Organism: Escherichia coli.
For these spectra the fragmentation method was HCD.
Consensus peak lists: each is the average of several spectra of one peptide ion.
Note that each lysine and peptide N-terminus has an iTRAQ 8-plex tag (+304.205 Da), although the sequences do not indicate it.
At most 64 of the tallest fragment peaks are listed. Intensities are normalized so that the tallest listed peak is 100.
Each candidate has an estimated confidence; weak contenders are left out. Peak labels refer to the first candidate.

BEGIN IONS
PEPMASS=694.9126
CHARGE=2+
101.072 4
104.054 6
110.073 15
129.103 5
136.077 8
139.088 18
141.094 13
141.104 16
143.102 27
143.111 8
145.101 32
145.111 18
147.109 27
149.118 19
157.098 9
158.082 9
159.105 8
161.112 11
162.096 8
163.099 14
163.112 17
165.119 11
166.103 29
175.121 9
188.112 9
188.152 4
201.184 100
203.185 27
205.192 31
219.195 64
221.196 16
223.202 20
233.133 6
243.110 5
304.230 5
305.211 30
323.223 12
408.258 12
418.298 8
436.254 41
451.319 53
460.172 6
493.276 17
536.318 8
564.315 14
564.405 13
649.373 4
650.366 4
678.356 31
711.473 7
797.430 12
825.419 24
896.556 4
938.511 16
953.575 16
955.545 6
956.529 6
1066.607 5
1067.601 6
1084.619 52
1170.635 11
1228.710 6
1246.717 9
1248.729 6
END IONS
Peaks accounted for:
y_1 +K: 451.319
y_2 +L: 564.405
y_3 +F: 711.473
y_5 +AN: 896.556
y_6 +G: 953.575
b_1 +M: 436.254
b_2 +G: 493.276
b_3 +A: 564.315
b_4 +N: 678.356
b_5 +F: 825.419
b_6 +L: 938.511
a_1: 408.258
a_3: 536.318
a_4: 650.366
a_5: 797.430
int. GAN: 243.110
immonium M: 104.054
cleaved tag: 305.211
Peptide call: MGANFLK
Certainty: 0.99
Lower-ranked matches: none
Modifications: only the fixed ones
Formula: C49[13C]14H105N15[15N]2O15S
Calculated monoisotopic mass: 1387.8107 Da
Share of listed intensity explained: 29%
Bond coverage: 6 of 6
Protein: Elongation factor G (fusA, P0A6M8)
Order taken from the database: none